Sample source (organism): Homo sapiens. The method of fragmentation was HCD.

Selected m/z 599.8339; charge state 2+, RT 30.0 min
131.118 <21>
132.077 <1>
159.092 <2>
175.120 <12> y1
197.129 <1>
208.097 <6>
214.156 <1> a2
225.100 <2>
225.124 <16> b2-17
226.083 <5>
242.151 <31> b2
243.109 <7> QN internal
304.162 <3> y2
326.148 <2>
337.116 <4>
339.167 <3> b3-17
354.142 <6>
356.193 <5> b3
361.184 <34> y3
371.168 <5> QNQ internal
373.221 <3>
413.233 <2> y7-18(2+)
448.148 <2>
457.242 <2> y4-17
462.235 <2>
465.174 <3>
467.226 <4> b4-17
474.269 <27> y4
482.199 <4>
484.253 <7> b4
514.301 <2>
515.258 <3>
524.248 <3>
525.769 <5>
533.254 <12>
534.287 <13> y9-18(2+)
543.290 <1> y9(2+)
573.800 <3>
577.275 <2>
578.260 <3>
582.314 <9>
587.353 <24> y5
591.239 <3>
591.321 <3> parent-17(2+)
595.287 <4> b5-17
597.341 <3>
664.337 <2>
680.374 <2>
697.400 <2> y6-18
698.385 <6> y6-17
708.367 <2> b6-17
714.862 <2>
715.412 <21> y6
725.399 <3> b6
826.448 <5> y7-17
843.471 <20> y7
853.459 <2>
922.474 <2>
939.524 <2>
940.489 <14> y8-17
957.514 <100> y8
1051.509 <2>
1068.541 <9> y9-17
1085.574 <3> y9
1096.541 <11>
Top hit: LQNQQLLGER (confidence 99%)
Molecular formula: C50H87N17O17
Precursor error: +5.6 ppm
Explained intensity: 74%
Bond coverage: 9 of 9
Source protein: Voltage-dependent L-type calcium channel subunit beta-3 (CACNB3, P54284)
Precursor neutral mass: 1197.653 Da
Order taken from the database: none